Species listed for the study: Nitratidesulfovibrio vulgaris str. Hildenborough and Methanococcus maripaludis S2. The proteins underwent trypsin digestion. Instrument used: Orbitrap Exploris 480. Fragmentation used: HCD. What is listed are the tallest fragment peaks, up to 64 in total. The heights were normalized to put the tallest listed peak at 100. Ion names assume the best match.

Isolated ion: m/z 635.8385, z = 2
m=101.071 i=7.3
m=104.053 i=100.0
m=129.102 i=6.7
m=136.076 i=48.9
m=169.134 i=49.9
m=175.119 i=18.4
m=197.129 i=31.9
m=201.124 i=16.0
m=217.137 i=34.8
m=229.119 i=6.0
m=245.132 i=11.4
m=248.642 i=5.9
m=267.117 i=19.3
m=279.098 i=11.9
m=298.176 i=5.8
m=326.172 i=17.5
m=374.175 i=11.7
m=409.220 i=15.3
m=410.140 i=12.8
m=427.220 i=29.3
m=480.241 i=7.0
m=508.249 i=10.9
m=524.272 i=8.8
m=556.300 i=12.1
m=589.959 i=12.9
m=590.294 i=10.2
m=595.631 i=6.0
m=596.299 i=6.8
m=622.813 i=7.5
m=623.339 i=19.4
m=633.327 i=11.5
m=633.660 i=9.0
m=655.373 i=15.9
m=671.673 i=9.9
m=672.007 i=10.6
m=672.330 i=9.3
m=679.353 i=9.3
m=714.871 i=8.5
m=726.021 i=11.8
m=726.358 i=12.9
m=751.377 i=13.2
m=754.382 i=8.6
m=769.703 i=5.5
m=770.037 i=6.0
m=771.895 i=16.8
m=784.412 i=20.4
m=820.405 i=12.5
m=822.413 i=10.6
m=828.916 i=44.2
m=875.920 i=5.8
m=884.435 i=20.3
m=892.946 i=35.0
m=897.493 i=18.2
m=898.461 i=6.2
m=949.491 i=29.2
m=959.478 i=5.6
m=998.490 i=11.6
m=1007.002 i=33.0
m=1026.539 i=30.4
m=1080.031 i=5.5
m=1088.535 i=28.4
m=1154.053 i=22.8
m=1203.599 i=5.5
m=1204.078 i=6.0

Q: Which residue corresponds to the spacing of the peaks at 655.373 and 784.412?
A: The distance between the peaks is 129.039, which fits the residue mass of glutamate (E), 129.043.

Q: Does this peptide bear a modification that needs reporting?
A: Negative.

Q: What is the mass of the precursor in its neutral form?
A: Neutral mass: 1269.662 Da; formula: (m/z − 1.00728) × 2.

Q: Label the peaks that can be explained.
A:
104.053,immonium M
175.119,y1
217.137,a2
245.132,b2
374.175,b3
556.300,y4
655.373,y5
784.412,y6
897.493,y7
1026.539,y8

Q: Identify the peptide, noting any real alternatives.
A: MIELEVFPHR
Estimated probability: 0.99
Probable second peptide in the scan: GGMPVETPVMYDLQNNAIREHADKFGER (5+, m/z 635.71): y4 508.249, y6 751.377, y7 822.413, y8 959.478